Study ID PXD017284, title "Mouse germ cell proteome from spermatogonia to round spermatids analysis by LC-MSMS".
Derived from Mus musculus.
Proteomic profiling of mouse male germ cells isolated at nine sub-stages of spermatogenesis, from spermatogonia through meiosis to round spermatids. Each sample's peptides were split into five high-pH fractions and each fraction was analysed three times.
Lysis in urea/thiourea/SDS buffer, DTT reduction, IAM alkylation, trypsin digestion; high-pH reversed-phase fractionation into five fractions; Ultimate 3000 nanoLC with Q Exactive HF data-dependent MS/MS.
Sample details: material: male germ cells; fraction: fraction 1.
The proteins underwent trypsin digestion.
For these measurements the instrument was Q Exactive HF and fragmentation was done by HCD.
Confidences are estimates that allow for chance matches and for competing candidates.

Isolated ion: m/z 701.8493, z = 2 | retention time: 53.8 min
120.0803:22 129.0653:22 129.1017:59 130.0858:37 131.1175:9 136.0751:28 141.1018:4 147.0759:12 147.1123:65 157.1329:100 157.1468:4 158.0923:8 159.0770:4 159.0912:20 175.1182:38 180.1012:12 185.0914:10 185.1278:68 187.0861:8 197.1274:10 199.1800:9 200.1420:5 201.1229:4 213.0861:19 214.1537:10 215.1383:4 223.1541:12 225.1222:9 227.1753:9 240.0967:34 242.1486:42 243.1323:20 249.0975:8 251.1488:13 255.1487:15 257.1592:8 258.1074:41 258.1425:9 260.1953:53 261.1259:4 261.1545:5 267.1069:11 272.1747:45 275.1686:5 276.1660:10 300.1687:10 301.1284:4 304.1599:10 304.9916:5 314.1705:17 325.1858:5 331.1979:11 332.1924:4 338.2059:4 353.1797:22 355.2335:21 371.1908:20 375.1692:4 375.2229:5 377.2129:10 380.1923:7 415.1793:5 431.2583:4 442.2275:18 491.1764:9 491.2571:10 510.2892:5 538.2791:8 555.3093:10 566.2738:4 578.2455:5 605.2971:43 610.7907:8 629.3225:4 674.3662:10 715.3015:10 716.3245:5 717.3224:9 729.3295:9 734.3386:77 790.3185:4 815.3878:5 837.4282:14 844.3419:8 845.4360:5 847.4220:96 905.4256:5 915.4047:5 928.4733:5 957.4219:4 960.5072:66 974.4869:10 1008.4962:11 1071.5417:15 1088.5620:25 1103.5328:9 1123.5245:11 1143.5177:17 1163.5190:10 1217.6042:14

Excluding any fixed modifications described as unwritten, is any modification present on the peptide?
No, there is none to report.

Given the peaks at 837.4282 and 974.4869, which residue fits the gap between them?
That is a gap of 137.0587, so it matches histidine (H) (residue mass 137.0589).

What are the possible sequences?
WIEHYGEIDIK - 99%

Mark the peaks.
y(1) = 147.1123, y(1)-18 = 129.1017, y(2) = 260.1953, a(2) = 272.1747, y(1)-17 = 130.0858, Y immonium = 136.0751, W immonium = 159.0912, b(9) = 1143.5177, y(7) = 837.4282, y(6) = 674.3662, y(8) = 974.4869, b(2) = 300.1687, y(9) = 1103.5328, b(5) = 729.3295, int. IEH = 380.1923, b(7) = 915.4047, int. GEID = 415.1793, y(3) = 375.2229, b(4) = 566.2738
Probably mixed in: ALEQLLENNTTR, 2+, precursor 701.37. Ions: y(1) = 175.1182, b(2) = 185.1278, y(2) = 276.1660, b(3) = 314.1705, y(3) = 377.2129, b(4) = 442.2275, y(4) = 491.2571, b(5) = 555.3093, y(5) = 605.2971, y(6) = 734.3386, y(7) = 847.4220, y(8) = 960.5072, y(9) = 1088.5620, y(10) = 1217.6042